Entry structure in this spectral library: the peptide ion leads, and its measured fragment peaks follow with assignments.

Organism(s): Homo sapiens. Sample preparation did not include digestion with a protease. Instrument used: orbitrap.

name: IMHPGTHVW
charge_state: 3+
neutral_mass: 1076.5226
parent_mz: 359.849
#mz	Abundance	annotation
84.0443	2.6
84.0816	6.0
84.1225	2.7
86.0973	100.0	immonium L/I
102.0553	2.6
104.0535	4.0	immonium M
110.0718	33.4	immonium H
118.0867	1.5
120.0812	6.1
126.0554	2.5
129.1028	8.6
130.0652	2.1
136.0760	10.9
146.0607	2.2
148.0872	2.6
154.0501	2.8
159.0921	11.6	immonium W
166.0613	12.1
169.1334	3.2
171.0765	2.2
188.0711	27.1
189.0896	5.2
193.1088	2.8
196.0908	5.2
205.0974	13.5	y1
221.1040	3.1
237.1346	4.5
241.1129	11.6
249.1587	1.4
252.0805	18.0
269.1067	62.6
296.1354	1.5	GTH internal
304.1650	4.5	y2
324.1288	2.1
331.1492	6.2
347.1838	1.8
348.6772	1.9	y6²⁺
365.1922	7.6
375.1772	4.0
382.1884	4.9	b3
393.1888	23.8	HPGT internal
417.2062	2.8	y7²⁺
441.2224	1.7	y3
464.2624	9.4
474.2417	3.4
482.7228	1.4	y8²⁺
486.2755	1.7
492.2574	27.7	PGTHV internal
510.2661	1.5
530.2433	3.4
633.2886	6.8
643.2712	1.8
647.3256	1.4
649.3938	5.1
661.2885	6.7
678.3338	2.1	y6-H2O
696.3447	40.9	y6
729.4756	3.5
746.3741	4.6
761.4467	28.0
860.5153	27.0
872.4713	3.0
890.4897	9.1
989.5515	8.0
Conf.: very strong, 99%

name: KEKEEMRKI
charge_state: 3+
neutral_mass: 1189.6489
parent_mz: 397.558
#mz	Abundance	annotation
84.0437	1.6	immonium E-H2O
84.0818	75.2	immonium K-NH3
86.0972	26.0	immonium L/I
102.0558	3.1	immonium E
104.0711	2.4
120.0815	10.3
129.1027	29.9
132.1023	3.0	y1
136.0765	1.9
169.1237	1.3
213.1240	4.3
222.1241	2.2
240.1351	11.1	b2-H2O
241.1185	3.5	b2-NH3
258.1463	2.5	b2
260.1976	1.3	y2
329.6898	1.9	y5-H2O²⁺
338.6984	1.5	y5²⁺
369.1744	2.3
379.2097	6.5
385.8784	3.4
387.1871	1.9	EKE internal
416.2445	1.9	MRK internal
416.3016	4.2	y3
434.2564	3.2
480.2472	1.8
513.2639	1.5
522.2677	2.4
530.2931	2.6	b8²⁺
545.2910	2.5	EMRK internal
547.3397	20.6	y4
563.3016	1.9
627.3070	1.7	b5-NH3
674.3332	4.7
676.3832	13.4	y5
692.3439	3.9
721.3873	4.2
787.4135	4.6	y6-H2O
788.4045	1.9	y6-NH3
805.4247	24.1	y6
820.4321	8.7
913.4558	9.8	b7-H2O
916.4915	5.6	y7-NH3
927.4681	2.2
931.4741	20.3	b7
933.5231	16.2	y7
943.5024	1.6
949.4821	14.1
998.5475	3.4
1016.5656	1.7
1024.5193	30.5
1026.5337	7.0
1042.5336	31.2	b8-NH3
1044.5537	43.7	y8-H2O
1060.5499	51.3
1062.5662	33.2	y8
1072.5562	3.9
1077.5735	28.0
1110.6090	3.7
1127.6279	10.7
1137.6169	4.6
1156.6074	21.2
1173.6316	100.0
1190.6592	25.7	prec
Conf.: very strong, 99%

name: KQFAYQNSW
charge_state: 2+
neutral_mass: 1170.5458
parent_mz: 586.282
#mz	Abundance	annotation
84.0437	11.7	immonium Q-NH3
84.0814	58.3	immonium K-NH3
86.0971	66.3
87.0558	9.8	immonium N
101.0717	12.0	immonium Q
102.0555	9.0
110.0719	22.6
118.0867	7.7
120.0813	42.2	immonium F
129.1028	60.1
132.1023	17.7
136.0763	100.0	immonium Y
157.1338	6.9
159.0915	11.1	immonium W
166.0862	10.7
173.0920	6.2
188.0712	40.3
195.0762	5.1
202.0843	8.5
203.1393	6.8
205.0980	27.2	y1
213.0873	5.2
216.0978	6.5
233.1304	9.0
233.1641	7.9
240.1337	5.6	b2-NH3
243.1070	4.1
259.0738	9.0
259.1227	6.0
265.1186	32.6
277.0843	8.4
292.1299	23.5	y2
293.1127	14.6
376.1527	3.9
401.1658	10.5
404.2319	4.0	b3
416.2615	5.3
475.2654	9.3	b4
503.2948	46.5
537.2865	14.0
554.2855	4.6
602.3655	27.6
638.3210	13.7	b5
731.4086	19.4
732.4008	8.5
743.3649	4.1
749.3629	3.9	b6-NH3
766.3843	6.2	b6
792.3551	4.3
814.4442	27.9
815.4363	8.3
869.3608	19.4
878.4354	28.1
880.4229	7.4	b7
910.4647	6.4
912.4281	6.4
943.4838	6.1
945.4740	11.0
967.4749	4.3	b8
968.4462	4.2
1007.4658	3.9
1009.4745	8.4
1153.5598	7.3
1171.6333	77.6
Conf.: very strong, 99%